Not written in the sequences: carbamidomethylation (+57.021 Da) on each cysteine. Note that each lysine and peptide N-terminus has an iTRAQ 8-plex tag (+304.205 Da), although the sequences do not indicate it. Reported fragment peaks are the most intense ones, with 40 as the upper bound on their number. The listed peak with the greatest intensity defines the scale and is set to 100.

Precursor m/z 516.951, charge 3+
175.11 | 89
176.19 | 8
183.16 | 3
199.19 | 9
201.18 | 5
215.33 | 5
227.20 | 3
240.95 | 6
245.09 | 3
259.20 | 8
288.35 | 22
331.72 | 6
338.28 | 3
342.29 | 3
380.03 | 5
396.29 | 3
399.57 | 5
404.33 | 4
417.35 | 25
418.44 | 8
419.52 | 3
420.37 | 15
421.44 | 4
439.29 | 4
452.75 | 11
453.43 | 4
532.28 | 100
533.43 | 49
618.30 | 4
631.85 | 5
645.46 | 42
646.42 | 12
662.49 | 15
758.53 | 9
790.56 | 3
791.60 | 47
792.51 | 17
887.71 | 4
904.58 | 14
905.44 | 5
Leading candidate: DIEEIIDELR, probability 0.99
PTMs: only the fixed ones; Calculated monoisotopic mass: 1547.8350 Da; Explained intensity: 75%; Bonds covered: 8 of 9; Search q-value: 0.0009; Protein match: NADH dehydrogenase [ubiquinone] flavoprotein 2, mitochondrial (Ndufv2, P19234); Residues whose order the peaks leave open: I2-E3
Assignments: y1 (175.11); y2 (288.35); y6(2+) (380.03); y3 (417.35); y3 iso1 (418.44); b1 (420.37); b1 iso1 (421.44); b5(2+) (452.75); y4 (532.28); y5 (645.46); y5 iso1 (646.42); b3 (662.49); y6 (758.53); b4 (791.60); b4 iso1 (792.51); y7 (887.71); b5 (904.58); b5 iso1 (905.44)

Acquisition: In terms of species, the sample is from Rattus rattus. Digestion protease: trypsin. Instrument and fragmentation method: LTQ Orbitrap Velos, CID. Expect fragment mass errors of up to 0.5 m/z.